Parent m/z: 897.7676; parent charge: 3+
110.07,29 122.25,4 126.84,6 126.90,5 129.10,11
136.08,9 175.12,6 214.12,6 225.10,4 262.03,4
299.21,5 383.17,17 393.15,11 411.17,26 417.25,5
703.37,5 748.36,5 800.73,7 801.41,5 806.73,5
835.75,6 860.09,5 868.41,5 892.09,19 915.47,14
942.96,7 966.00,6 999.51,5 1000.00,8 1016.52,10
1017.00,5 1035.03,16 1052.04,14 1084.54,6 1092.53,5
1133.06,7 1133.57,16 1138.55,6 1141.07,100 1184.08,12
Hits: {"DASHPDALNYLGYSLAEEGRDLER": "highly likely"}
PTMs: none
Chemical formula: C115H175N33O42
Calculated mass: 2690.2572 Da
Mass error: +8.8 ppm
Bonds covered: 9 of 23
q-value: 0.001
Fragment ions:
- 1141.07: y20^2
- 110.07: H immonium
- 411.17: b4
- 892.09: p-NH3^3
- 383.17: a4
- 1035.03: y18^2
- 393.15: b4-H2O
- 136.08: Y immonium
- 1000.00: y17^2 iso1
- 942.96: y16^2
- 175.12: y1
- 835.75: y22^3
- 1092.53: y19^2
- 999.51: y17^2
- 417.25: y3
- 806.73: y21^3
- 225.10: internal-SH

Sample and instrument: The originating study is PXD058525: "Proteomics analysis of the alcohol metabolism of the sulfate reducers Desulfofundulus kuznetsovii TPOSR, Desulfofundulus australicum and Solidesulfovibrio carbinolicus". Digestion was done with trypsin. Recorded with HCD fragmentation (instrument: Orbitrap Exploris 480).